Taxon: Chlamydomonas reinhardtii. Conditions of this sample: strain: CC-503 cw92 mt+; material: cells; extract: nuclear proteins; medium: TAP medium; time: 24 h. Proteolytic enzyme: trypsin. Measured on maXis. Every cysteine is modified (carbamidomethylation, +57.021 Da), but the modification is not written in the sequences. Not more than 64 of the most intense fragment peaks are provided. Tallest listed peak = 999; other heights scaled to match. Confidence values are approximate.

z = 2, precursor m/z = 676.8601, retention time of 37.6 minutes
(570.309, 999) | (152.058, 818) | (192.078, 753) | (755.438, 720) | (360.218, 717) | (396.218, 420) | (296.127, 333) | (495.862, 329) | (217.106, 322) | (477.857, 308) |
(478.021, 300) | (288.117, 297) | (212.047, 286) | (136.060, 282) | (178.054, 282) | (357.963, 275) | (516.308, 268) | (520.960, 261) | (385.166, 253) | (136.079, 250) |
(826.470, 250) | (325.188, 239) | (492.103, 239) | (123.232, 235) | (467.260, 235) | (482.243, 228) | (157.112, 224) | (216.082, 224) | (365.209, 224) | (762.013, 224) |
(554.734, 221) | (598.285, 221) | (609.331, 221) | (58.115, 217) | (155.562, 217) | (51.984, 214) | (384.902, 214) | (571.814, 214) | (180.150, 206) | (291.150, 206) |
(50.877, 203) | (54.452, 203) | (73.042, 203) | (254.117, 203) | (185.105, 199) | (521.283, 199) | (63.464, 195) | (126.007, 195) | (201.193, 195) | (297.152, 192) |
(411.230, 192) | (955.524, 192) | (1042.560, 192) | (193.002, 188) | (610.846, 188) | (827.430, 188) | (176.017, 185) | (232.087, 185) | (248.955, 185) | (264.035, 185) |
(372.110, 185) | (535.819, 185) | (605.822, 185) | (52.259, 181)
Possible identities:
#1 AAAPSEAPAAGVAAAK	99%
Precursor error: -2.9 ppm | Matched intensity: 25% | Bond coverage: 8 of 15 | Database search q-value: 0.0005 | Protein match: U1-type domain-containing protein (CHLRE_02g088700v5, A0A2K3E139) | Location: 403-418 | Organism: Chlamydomonas reinhardtii | Precursor neutral mass: 1351.706 Da
Fragment ions: 570.309 (y13++) | 755.438 (y9+) | 360.218 (y4+) | 288.117 (int. SEA) | 516.308 (y6+) | 826.470 (y10+) | 467.260 (int. PAAGVA) | 598.285 (b7+) | 297.152 (int. PAAG) | 955.524 (y11+) | 1042.560 (y12+) | 605.822 (y14++)